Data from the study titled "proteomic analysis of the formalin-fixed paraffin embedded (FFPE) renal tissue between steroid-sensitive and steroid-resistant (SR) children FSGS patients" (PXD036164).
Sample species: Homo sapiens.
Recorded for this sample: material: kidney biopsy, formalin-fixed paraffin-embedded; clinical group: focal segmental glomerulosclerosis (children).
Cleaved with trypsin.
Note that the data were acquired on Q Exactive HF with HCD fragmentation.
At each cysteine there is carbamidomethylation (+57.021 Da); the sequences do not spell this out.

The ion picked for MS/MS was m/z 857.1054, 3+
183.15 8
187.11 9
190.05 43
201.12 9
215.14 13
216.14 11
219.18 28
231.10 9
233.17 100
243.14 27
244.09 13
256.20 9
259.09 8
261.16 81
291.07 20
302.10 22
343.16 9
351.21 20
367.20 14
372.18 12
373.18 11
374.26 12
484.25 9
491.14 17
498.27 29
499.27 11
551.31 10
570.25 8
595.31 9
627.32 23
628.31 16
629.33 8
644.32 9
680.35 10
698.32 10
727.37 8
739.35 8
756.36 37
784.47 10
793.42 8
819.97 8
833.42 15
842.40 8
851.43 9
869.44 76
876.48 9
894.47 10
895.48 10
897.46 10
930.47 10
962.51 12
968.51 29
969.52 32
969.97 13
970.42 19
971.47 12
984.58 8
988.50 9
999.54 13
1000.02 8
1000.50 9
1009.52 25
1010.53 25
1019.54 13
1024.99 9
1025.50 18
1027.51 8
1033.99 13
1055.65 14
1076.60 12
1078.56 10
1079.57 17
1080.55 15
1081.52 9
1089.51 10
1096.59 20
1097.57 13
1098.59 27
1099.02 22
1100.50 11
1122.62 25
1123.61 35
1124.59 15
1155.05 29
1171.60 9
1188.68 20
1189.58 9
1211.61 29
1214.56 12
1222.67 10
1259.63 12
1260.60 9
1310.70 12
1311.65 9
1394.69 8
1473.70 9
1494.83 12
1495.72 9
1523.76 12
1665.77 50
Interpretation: FLLEEGSKPEEVDQVLEEFGFK (very strong)
PTMs: none
Formula: C118H177N25O39
Monoisotopic mass: 2568.2636 Da
Precursor mass error: +12.0 ppm
Matched intensity: 43%
Bond coverage: 13 of 21
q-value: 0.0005
Protein match: Peroxisomal bifunctional enzyme (EHHADH, Q08426)
Protein positions: 494-515
Taxon: Homo sapiens
Measured neutral mass: 2568.294 Da
Cleavage: one end was not made by the enzyme
Labelled peaks: 351.21 -> y3, 498.27 -> y4, 627.32 -> y5, 756.36 -> y6, 869.44 -> y7, 968.51 -> y8, 1096.59 -> y9, 1211.61 -> y10, 1665.77 -> y14, 833.42 -> y14^2+, 897.46 -> y15^2+, 1033.99 -> y18^2+, 1155.05 -> y20^2+, 261.16 -> b2, 1259.63 -> b11, 1473.70 -> b13, 739.35 -> y6-NH3, 1078.56 -> y9-H2O, 1024.99 -> y18-H2O^2+, 1025.50 -> y18-NH3^2+, 1089.51 -> y19-H2O^2+, 842.40 -> b15-NH3^2+, 1027.51 -> b18-H2O^2+, 233.17 -> a2, 851.43 -> precursor-NH3^3+, 343.16 -> int. VDQ, 372.18 -> int. LEE, 484.25 -> int. KPEE, 570.25 -> int. PEEVD, 969.52 -> y8 isotope